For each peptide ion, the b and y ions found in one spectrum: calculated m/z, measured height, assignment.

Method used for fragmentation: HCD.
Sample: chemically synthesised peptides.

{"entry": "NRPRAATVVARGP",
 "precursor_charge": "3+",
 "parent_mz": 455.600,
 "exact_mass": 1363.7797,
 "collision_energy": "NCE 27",
 "Mz": [598.37, 547.83, 518.80, 499.30, 483.29, 400.23, 271.15, 262.66, 173.09, 116.07],
 "ab": [29, 100, 29, 86, 29, 43, 14, 29, 43, 29],
 "label": ["y6", "y11++", "b10++", "y5", "b9++", "y4", "b2", "b4++", "y2", "y1"]}

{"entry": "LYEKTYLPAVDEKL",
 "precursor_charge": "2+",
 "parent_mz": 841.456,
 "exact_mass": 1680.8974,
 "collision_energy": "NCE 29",
 "Mz": [1422.72, 1405.76, 1293.67, 1276.71, 1178.65, 1148.62, 1079.58, 1047.57, 1008.54, 911.49, 884.51, 798.40, 784.91, 775.91, 771.42, 703.38, 674.37, 638.86, 635.34, 603.33, 540.29, 534.29, 504.27, 406.20, 389.24, 277.15, 260.20],
 "ab": [15, 15, 13, 16, 13, 44, 9, 25, 4, 58, 27, 22, 22, 4, 100, 16, 5, 16, 29, 11, 4, 13, 25, 18, 24, 38, 33],
 "label": ["b12", "y12", "b11", "y11", "b10", "y10", "b9", "y9", "b8", "b7", "y8", "b6", "y13++", "b13++", "y7", "y12++", "y6", "y11++", "b5", "y5", "b9++", "b4", "y4", "b3", "y3", "b2", "y2"]}

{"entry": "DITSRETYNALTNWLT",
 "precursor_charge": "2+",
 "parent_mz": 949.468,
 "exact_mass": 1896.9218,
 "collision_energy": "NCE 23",
 "Mz": [1479.71, 1365.66, 1264.62, 1151.53, 1095.55, 1080.50, 966.45, 932.48, 889.94, 835.41, 833.40, 818.44, 803.39, 747.40, 740.36, 702.34, 683.34, 634.32, 632.81, 576.27, 573.30, 533.27, 419.23, 233.15],
 "ab": [5, 6, 14, 9, 1, 6, 8, 6, 25, 1, 100, 2, 5, 4, 10, 3, 5, 8, 7, 4, 1, 5, 7, 5],
 "label": ["b13", "b12", "b11", "b10", "y9", "b9", "b8", "y8", "b15++", "y14++", "b14++", "y7", "b7", "y6", "b13++", "b6", "b12++", "y5", "b11++", "b10++", "b5", "y4", "y3", "y2"]}

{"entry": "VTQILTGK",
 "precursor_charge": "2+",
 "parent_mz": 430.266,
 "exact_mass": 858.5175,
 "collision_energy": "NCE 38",
 "Mz": [760.46, 659.41, 531.35, 418.27, 329.18, 305.18, 204.13, 201.12, 147.11],
 "ab": [12, 8, 30, 56, 3, 100, 58, 15, 23],
 "label": ["y7", "y6", "y5", "y4", "b3", "y3", "y2", "b2", "y1"]}

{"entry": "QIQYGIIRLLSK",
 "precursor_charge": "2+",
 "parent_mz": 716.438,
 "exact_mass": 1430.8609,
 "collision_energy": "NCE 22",
 "Mz": [1303.81, 1285.76, 1198.73, 1190.73, 1062.67, 899.60, 842.58, 816.46, 703.38, 652.41, 643.39, 616.41, 599.87, 595.87, 590.29, 543.33, 533.27, 460.31, 370.21, 347.23, 242.15, 234.14, 147.11],
 "ab": [11, 21, 63, 80, 64, 65, 14, 13, 20, 27, 35, 36, 29, 94, 7, 20, 23, 16, 52, 16, 65, 100, 27],
 "label": ["y11", "b11", "b10", "y10", "y9", "y8", "y7", "b7", "b6", "y11++", "b11++", "y5", "b10++", "y10++", "b5", "b9++", "b4", "y4", "b3", "y3", "b2", "y2", "y1"]}

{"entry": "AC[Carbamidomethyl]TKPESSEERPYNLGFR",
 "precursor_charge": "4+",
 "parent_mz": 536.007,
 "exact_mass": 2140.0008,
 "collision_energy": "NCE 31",
 "Mz": [990.42, 904.95, 866.45, 861.38, 840.90, 825.36, 792.38, 727.85, 690.66, 687.31, 684.34, 640.82, 637.32, 603.64, 576.30, 560.94, 511.78, 492.29, 379.21, 341.52, 232.08, 175.12],
 "ab": [2, 3, 3, 4, 100, 2, 7, 19, 26, 3, 16, 14, 8, 6, 21, 13, 54, 5, 4, 8, 12, 7],
 "label": ["b9", "y15++", "y7", "b8", "y14++", "b14++", "y13++", "y12++", "y17+++", "b6", "y11++", "y10++", "y16+++", "y15+++", "y9++", "y14+++", "y8++", "y4", "y3", "y8+++", "b2", "y1"]}

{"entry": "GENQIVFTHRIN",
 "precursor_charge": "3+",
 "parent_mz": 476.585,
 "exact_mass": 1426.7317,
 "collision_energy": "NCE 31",
 "Mz": [999.57, 886.49, 787.42, 640.35, 621.34, 564.32, 539.30, 500.29, 443.75, 429.17, 402.25, 394.21, 320.68, 301.11, 270.16, 187.07, 133.06],
 "ab": [28, 75, 96, 74, 79, 22, 51, 71, 100, 7, 21, 78, 18, 7, 5, 78, 7],
 "label": ["y8", "y7", "y6", "y5", "y10++", "y9++", "y4", "y8++", "y7++", "b4", "y3", "y6++", "y5++", "b3", "y4++", "b2", "y1"]}

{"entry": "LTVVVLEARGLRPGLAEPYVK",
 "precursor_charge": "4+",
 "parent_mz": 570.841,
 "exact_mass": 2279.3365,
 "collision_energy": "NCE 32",
 "Mz": [984.08, 973.54, 934.54, 876.48, 763.94, 723.09, 689.41, 656.39, 650.37, 623.36, 590.34, 552.65, 509.63, 506.30, 413.28, 314.21, 246.18, 215.14, 147.11],
 "ab": [1, 2, 1, 2, 1, 46, 100, 64, 1, 37, 8, 2, 5, 11, 1, 2, 10, 23, 20],
 "label": ["y18++", "y9", "y17++", "y8", "y14++", "y20+++", "y19+++", "y18+++", "y12++", "y17+++", "y16+++", "y15+++", "y14+++", "y4", "b4", "b3", "y2", "b2", "y1"]}

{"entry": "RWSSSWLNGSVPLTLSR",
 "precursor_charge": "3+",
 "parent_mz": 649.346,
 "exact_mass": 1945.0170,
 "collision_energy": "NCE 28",
 "Mz": [1260.61, 1161.54, 1043.58, 1017.49, 929.54, 903.45, 895.47, 872.52, 790.36, 785.49, 686.42, 604.28, 589.37, 537.76, 517.25, 476.28, 452.23, 395.69, 393.25, 375.24, 343.71, 262.15, 175.12],
 "ab": [7, 5, 9, 3, 11, 18, 1, 5, 27, 7, 100, 8, 4, 6, 1, 9, 4, 4, 3, 1, 29, 2, 3],
 "label": ["b11", "b10", "y10", "b8", "y9", "b7", "y16++", "y8", "b6", "y7", "y6", "b5", "y5", "b9++", "b4", "y4", "b7++", "b6++", "y7++", "y3", "y6++", "y2", "y1"]}